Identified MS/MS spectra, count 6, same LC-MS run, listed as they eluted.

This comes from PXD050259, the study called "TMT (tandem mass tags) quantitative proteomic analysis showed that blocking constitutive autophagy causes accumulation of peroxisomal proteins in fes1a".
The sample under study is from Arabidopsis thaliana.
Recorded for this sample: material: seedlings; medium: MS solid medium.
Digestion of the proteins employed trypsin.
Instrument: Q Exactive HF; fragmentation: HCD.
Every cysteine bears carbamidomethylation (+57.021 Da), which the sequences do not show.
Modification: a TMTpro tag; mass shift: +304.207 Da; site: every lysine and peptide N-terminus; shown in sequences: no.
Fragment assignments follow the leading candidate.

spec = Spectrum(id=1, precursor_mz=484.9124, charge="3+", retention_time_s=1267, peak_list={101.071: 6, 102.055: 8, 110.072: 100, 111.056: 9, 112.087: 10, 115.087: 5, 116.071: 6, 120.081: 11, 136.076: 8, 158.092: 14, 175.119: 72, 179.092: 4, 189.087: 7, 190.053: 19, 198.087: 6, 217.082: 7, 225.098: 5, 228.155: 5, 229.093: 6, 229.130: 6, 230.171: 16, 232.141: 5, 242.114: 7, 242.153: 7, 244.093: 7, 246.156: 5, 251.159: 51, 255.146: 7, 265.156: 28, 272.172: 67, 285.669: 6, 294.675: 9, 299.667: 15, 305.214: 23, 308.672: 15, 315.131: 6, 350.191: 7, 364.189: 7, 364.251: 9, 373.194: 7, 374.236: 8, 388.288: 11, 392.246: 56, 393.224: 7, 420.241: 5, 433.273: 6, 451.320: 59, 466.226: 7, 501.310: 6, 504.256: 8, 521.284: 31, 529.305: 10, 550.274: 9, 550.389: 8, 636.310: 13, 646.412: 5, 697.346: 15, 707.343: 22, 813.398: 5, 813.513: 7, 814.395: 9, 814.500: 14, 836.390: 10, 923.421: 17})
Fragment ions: 110.072 imm H, 175.119 y1, 392.246 b1, 521.284 y4, 265.156 b2++, 305.214 cleaved tag, 707.343 y6, 923.421 y8, 299.667 b3-H2O++, 308.672 b3++, 158.092 y1-NH3, 636.310 y5, 120.081 imm F, 112.087 imm R-NH3, 529.305 b2, 836.390 y7, 364.251 a1, 504.256 y4-NH3, 102.055 imm E, 244.093 int(DQ), 189.087 int(SE-CO), 373.194 b4++, 217.082 int(SE), 393.224 y3, 466.226 b6++, 364.189 b4-H2O++, 229.130 y2-NH3, 315.131 int(ADQ), 501.310 a2, 101.071 imm Q, 246.156 y2, 225.098 int(HS)
Putative IDs:
1. SHSEADQFAR at M+1 0.99
Formula: C55[13C]7H95N17[15N]2O21; Explained intensity: 57%

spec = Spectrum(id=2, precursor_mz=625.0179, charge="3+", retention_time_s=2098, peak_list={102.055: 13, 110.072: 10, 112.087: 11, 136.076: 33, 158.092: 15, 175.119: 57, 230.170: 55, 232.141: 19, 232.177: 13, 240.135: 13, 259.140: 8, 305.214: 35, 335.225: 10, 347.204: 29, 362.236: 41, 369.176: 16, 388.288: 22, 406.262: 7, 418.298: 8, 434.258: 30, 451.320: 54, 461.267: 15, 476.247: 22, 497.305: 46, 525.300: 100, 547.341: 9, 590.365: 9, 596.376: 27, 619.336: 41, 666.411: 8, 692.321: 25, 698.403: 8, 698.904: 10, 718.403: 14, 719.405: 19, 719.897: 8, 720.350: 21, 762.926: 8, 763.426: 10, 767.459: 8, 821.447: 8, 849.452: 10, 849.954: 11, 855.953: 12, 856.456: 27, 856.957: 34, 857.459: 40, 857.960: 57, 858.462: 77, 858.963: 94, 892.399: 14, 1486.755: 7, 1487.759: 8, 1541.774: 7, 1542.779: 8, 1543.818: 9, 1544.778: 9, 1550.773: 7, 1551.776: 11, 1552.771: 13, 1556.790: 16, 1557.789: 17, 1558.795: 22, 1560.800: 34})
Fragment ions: 175.119 y1, 305.214 cleaved tag, 434.258 b1, 347.204 y3, 692.321 y6, 476.247 y4, 719.405 y10++, 158.092 y1-NH3, 892.399 y8, 102.055 imm E, 112.087 imm R-NH3, 698.904 b7++ isotope, 763.426 b8++ isotope, 547.341 b2, 590.365 b5++, 259.140 y2-NH3, 762.926 b8++, 698.403 b7++, 406.262 a1
Putative IDs:
1. EIKAESEEATR at M+2 0.99
Formula: C67[13C]14H137N17[15N]4O28; Explained intensity: 23%

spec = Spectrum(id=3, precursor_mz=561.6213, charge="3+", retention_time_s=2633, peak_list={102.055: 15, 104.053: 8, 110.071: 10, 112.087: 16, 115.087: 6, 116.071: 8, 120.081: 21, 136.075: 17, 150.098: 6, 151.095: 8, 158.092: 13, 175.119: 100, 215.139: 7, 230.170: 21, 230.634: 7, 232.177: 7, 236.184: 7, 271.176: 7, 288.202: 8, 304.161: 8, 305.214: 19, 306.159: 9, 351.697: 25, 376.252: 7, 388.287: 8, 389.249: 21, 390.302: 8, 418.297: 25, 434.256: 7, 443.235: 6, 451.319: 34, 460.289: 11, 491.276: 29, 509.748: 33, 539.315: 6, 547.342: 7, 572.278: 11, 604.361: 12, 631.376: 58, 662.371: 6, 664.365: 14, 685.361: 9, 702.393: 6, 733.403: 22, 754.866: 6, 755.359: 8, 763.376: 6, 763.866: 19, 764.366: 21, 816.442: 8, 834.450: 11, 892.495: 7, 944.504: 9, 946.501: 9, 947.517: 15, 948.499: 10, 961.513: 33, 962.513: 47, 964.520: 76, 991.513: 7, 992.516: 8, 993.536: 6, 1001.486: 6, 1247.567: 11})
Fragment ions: 175.119 y1, 509.748 y8++, 351.697 y5++, 418.297 b1, 305.214 cleaved tag, 112.087 imm R-NH3, 102.055 imm E, 664.365 b3, 158.092 y1-NH3, 572.278 y4-NH3, 685.361 y5-NH3, 390.302 a1, 304.161 y2, 104.053 imm M, 230.634 y3++, 702.393 y5, 443.235 y3-NH3
Putative IDs:
1. IMDSNDLERER at M+1 0.99
Formula: C62[13C]7H117N19[15N]2O25S; Explained intensity: 32%

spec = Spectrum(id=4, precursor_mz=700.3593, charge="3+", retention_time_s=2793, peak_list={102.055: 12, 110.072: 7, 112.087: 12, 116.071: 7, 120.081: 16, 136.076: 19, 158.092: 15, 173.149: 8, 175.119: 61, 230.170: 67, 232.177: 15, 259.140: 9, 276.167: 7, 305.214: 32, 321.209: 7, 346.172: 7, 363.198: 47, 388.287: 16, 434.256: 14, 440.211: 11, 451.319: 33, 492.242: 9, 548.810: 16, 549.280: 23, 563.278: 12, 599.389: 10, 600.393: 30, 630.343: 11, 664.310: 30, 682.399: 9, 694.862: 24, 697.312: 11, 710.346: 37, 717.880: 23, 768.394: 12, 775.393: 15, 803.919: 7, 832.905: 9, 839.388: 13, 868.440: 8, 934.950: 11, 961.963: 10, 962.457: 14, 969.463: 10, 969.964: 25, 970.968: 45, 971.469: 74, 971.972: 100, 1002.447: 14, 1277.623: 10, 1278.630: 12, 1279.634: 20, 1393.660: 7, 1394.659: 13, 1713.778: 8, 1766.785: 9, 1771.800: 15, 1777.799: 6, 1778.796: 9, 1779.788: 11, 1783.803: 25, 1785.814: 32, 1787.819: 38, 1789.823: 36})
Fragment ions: 175.119 y1, 363.198 y3, 710.346 y6, 305.214 cleaved tag, 664.310 b3, 694.862 b6++, 549.280 b2, 717.880 y9++, 136.076 imm Y, 548.810 b4++, 120.081 imm F, 775.393 y10++, 158.092 y1-NH3, 434.256 b1, 1002.447 y8, 839.388 y7, 102.055 imm E, 563.278 y5, 768.394 b7++, 112.087 imm R-NH3, 630.343 b5++, 259.140 y2-NH3, 492.242 y4, 832.905 y11++, 868.440 b9++, 346.172 y3-NH3, 276.167 y2, 803.919 b8++
Putative IDs:
1. EDDKYEFAESTR at M+1 0.99
Formula: C79[13C]14H142N18[15N]4O32; Explained intensity: 40%

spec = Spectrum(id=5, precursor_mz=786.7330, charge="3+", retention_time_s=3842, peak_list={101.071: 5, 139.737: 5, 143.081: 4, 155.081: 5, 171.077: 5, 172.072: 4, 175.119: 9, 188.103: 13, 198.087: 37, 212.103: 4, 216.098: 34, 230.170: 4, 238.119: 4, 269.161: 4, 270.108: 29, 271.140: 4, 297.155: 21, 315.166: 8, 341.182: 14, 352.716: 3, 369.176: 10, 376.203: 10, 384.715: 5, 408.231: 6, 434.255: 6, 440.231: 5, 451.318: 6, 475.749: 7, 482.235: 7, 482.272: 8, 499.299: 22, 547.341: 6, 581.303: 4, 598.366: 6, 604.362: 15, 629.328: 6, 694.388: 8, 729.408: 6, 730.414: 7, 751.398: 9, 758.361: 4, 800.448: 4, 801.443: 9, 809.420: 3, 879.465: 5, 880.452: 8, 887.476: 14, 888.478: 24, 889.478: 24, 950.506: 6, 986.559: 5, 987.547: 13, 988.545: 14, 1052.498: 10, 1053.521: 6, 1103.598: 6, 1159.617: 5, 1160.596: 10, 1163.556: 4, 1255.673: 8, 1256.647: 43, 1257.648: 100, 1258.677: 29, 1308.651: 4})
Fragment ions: 604.362 b3, 1052.498 y10, 1160.596 b8-NH3, 175.119 y1, 751.398 b4, 694.388 y6, 880.452 y8, 482.235 y4, 434.255 b1, 547.341 b2, 1159.617 b8-H2O, 879.465 b5, 101.071 imm Q, 581.303 y5, 809.420 y7
Putative IDs:
1. ELGM(ox)QAVQQGDADLVSYGR at M+1 0.98
Formula: C93[13C]7H162N26[15N]2O35S; Explained intensity: 15%

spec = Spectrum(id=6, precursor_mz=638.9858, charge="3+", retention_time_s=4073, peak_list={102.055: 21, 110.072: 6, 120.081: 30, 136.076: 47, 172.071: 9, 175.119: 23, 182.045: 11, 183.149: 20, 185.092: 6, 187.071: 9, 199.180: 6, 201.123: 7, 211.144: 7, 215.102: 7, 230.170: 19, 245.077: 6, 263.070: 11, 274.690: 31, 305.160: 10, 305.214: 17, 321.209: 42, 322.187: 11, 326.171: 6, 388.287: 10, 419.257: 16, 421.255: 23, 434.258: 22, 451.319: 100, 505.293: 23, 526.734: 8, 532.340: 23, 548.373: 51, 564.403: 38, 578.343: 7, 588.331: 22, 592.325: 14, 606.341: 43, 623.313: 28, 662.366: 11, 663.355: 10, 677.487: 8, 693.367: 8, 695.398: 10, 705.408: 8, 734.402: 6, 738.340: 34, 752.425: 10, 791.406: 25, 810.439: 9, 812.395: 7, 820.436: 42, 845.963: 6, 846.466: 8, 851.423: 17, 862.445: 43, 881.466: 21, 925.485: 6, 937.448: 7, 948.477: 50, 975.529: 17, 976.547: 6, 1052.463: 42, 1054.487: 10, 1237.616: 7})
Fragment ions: 948.477 y8, 606.341 b3, 820.436 b5, 738.340 y6, 120.081 imm F, 623.313 y5, 505.293 b2, 175.119 y1, 421.255 y3, 434.258 b1, 588.331 b3-H2O, 102.055 imm E, 851.423 y7, 305.214 cleaved tag, 322.187 y2, 305.160 y2-NH3, 705.408 b4, 578.343 a3, 326.171 int(PLD)
Putative IDs:
1. EATVDM(ox)PLDSDVFR 0.99
Formula: C76[13C]7H132N18[15N]2O29S; Explained intensity: 36%